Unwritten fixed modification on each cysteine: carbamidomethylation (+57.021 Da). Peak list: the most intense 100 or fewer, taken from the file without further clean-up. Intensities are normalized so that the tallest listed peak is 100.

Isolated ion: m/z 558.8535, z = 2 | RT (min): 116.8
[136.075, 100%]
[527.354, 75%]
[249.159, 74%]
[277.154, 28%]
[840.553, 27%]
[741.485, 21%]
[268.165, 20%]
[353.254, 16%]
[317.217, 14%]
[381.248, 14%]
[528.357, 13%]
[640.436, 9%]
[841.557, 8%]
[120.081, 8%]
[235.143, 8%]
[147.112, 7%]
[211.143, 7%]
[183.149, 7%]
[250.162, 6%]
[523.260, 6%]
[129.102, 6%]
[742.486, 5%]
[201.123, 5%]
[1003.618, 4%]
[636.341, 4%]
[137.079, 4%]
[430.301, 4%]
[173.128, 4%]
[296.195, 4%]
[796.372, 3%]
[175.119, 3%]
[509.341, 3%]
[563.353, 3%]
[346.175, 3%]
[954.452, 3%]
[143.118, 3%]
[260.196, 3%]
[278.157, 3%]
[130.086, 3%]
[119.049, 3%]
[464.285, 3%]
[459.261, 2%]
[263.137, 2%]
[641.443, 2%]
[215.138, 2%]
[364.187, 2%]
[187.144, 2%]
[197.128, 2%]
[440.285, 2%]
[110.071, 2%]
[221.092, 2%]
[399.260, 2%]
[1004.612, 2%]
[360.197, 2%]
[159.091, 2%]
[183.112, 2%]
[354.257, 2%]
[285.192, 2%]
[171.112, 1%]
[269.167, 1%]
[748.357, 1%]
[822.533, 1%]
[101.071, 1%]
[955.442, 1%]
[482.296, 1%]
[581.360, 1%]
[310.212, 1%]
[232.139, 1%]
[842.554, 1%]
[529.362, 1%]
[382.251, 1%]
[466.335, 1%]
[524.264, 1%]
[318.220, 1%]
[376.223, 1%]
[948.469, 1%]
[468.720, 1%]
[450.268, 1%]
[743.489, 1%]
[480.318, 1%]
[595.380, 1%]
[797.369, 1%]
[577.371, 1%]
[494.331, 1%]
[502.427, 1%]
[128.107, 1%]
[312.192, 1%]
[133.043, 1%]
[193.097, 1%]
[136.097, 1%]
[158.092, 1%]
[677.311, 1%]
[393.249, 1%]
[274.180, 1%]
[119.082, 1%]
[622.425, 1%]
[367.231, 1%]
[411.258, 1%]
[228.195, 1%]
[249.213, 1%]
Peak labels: 129.10 y1-H2O; 130.09 y1-NH3; 136.08 imm(Y); 137.08 imm(Y) isotope; 143.12 LG-CO internal; 147.11 y1; 171.11 LG internal; 173.13 VT-CO internal; 183.11 VT-H2O internal; 183.15 IP-CO internal; 187.14 TI-CO internal; 197.13 TI-H2O internal; 201.12 VT internal; 211.14 IP internal; 215.14 TI internal; 235.14 YV-CO internal; 249.16 a2; 250.16 a2 isotope; 260.20 y2; 263.14 YV internal; 268.17 PLG internal; 269.17 PLG internal isotope; 277.15 b2; 278.16 b2 isotope; 312.19 TIP internal; 317.22 y3; 318.22 y3 isotope; 346.18 YVT-H2O internal; 364.19 YVT internal; 376.22 b3; 381.25 IPLG internal; 382.25 IPLG internal isotope; 411.26 VTIP internal; 430.30 y4; 459.26 b4-H2O; 527.35 y5; 528.36 y5 isotope; 529.36 y5 2nd isotope; 640.44 y6; 641.44 y6 isotope; 741.49 y7; 742.49 y7 isotope; 743.49 y7 2nd isotope; 840.55 y8; 841.56 y8 isotope; 842.55 y8 2nd isotope; 1003.62 y9
Possible peptides:
* LYVTIPLGIK: almost certain
PTMs: none
Elemental formula: C55H93N11O13
Monoisotopic mass: 1115.6954 Da
Explained intensity: 83%
Backbone bonds with an ion: 9 of 9
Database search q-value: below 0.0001
Taxon: Homo sapiens
Neutral mass: 1115.692 Da
Stretches of unproven order: none

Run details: Species in the dataset: Mycobacterium tuberculosis and Homo sapiens. The sample: extract: FASP tryptic digest. Digested with trypsin. Fragmentation was carried out by HCD, with Q Exactive as the instrument.